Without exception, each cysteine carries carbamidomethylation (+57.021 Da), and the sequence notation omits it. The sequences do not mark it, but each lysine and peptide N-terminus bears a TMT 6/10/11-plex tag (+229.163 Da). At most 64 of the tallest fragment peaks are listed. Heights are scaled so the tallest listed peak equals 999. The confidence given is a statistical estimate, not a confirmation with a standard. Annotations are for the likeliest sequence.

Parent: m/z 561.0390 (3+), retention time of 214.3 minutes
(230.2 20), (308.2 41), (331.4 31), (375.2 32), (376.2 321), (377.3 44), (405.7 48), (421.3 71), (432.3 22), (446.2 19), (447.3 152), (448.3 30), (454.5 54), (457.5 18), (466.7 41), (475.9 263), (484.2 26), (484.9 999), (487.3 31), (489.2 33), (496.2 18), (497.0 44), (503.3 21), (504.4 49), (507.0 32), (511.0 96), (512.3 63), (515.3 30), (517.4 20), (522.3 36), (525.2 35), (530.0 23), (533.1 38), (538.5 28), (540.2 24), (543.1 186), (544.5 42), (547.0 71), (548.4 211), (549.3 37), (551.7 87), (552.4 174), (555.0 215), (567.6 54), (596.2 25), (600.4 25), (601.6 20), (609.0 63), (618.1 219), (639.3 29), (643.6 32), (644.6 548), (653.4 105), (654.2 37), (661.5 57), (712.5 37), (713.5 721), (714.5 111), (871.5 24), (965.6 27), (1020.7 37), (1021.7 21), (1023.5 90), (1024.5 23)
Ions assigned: 376.2 -> y1, 447.3 -> y2, 548.4 -> y3, 661.5 -> y4, 871.5 -> y6, 484.9 -> y7(2+), 600.4 -> b4, 713.5 -> b5, 1020.7 -> b8, 511.0 -> b8(2+), 618.1 -> b10(2+), 653.4 -> b11(2+), 475.9 -> y7-H2O(2+), 644.6 -> b11-H2O(2+), 555.0 -> p-H2O(3+), 377.3 -> y1 M+1, 448.3 -> y2 M+1, 549.3 -> y3 M+1, 714.5 -> b5 M+1, 1021.7 -> b8 M+1
Candidate peptides:
  VISAIPPILTAK (near certain)
Mods: only the fixed ones; Elemental formula: C74[13C]8H143N15[15N]2O19; Precursor error: -0.2 ppm; Cleavages seen: 7 of 11; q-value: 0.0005; Taxon: Rattus norvegicus; Order not fixed by the main ion series: V1-A4, P7-I8

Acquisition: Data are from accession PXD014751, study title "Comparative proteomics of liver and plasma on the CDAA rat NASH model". The sample analysed here came from Rattus norvegicus. Sample details: strain: Han Wistar (RjHan:WI); time: 12 weeks on diet; diet: CDAA and CSAA animals mixed in one TMT plex. Digestion protease: trypsin. Setup: Orbitrap Fusion Lumos, CID. Fragment masses are of low resolution, good to about 0.5 m/z.